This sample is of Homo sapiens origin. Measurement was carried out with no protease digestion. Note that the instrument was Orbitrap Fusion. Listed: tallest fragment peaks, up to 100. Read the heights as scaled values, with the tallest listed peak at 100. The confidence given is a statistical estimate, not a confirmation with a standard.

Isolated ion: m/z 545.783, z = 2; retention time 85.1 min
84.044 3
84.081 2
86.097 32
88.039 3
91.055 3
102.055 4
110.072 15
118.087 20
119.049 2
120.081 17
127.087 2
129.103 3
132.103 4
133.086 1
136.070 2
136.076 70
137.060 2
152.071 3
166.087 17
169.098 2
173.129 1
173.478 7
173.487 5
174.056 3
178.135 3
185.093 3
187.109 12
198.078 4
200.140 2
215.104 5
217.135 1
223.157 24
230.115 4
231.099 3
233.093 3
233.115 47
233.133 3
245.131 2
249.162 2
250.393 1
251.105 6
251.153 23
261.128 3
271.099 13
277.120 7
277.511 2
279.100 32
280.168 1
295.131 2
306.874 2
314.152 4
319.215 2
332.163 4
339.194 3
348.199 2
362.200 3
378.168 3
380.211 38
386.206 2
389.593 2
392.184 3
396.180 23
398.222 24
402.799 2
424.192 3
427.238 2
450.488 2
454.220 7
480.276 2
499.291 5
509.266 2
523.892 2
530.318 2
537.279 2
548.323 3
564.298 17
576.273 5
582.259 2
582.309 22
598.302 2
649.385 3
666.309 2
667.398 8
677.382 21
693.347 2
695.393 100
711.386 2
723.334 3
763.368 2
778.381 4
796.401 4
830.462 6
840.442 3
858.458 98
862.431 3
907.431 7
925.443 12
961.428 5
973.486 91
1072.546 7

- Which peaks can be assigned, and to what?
  118.087 -> y1 +V, 233.115 -> y2 +D, 396.180 -> y3 +Y, 509.266 -> y4 +I, 693.347 -> y6 +PS, 251.153 -> b2 +HI, 398.222 -> b3 +F, 582.309 -> b5 +PS, 695.393 -> b6 +I, 348.199 -> b6++, 858.458 -> b7 +Y, 973.486 -> b8 +D, 215.104 -> y2-H2O, 378.168 -> y3-H2O, 380.211 -> b3-H2O, 564.298 -> b5-H2O, 677.382 -> b6-H2O, 339.194 -> b6-H2O++, 840.442 -> b7-H2O, 223.157 -> a2, 667.398 -> a6, 830.462 -> a7, 537.279 -> prec-NH3++, 185.093 -> internal PS, 217.135 -> internal FP-CO, 245.131 -> internal FP, 251.105 -> internal YD-CO, 279.100 -> internal YD, 314.152 -> internal FPS-H2O, 332.163 -> internal FPS, 392.184 -> internal IYD, 576.273 -> internal PSIYD, 86.097 -> imm(L/I), 88.039 -> imm(D), 110.072 -> imm(H), 120.081 -> imm(F), 136.076 -> imm(Y)

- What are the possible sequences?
  HIFPSIYDV (almost certain, 99%)

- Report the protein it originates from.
  Solute carrier family 35 member G2 (SLC35G2, Q8TBE7), residues 367 to 375.

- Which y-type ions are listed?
  y1, y2, y3, y4 and y6.

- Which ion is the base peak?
  That peak, m/z 695.393, is b6: the first 6 residues (HIFPSI), charge 1+.

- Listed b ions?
  b2, b3, b5, b6, b7 and b8.